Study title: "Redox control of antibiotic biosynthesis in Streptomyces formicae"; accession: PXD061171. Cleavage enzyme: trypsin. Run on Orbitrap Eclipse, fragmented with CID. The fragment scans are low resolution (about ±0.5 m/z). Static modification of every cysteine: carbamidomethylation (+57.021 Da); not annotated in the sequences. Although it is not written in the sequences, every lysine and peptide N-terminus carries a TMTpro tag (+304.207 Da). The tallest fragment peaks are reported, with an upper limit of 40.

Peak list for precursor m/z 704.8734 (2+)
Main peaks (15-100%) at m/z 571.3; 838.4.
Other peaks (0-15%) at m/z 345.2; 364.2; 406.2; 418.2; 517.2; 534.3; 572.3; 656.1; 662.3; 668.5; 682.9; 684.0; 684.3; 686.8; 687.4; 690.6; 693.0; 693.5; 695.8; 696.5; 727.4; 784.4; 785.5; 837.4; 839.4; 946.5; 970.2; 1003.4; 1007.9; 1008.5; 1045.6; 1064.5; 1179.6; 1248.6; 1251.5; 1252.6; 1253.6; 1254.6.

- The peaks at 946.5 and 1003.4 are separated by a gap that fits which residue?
  The gap equals 56.9 and corresponds to glycine (G), which has a residue mass of 57.0.

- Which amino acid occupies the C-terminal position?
  Arginine, R.

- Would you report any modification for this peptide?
  No modifications to list.

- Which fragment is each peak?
  y3 +GLR (345.2), y5 +PE (571.3), y8 +PYD (946.5), y9 +G (1003.4), b1 +T (406.2), b5 (838.4), b7 +PE (1064.5), y5+i (572.3), b5+i (839.4)

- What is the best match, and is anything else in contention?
  TGPYDPEGLR (prob. 99%)

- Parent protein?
  Putative hydrolase (KY5_8058c, A0A291QNF2), residues 172 to 181.

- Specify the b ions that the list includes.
  b1, b5 and b7.

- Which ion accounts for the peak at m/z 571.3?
  The ion at m/z 571.3 is y5, corresponding to the last 5 residues (PEGLR), charge 1+.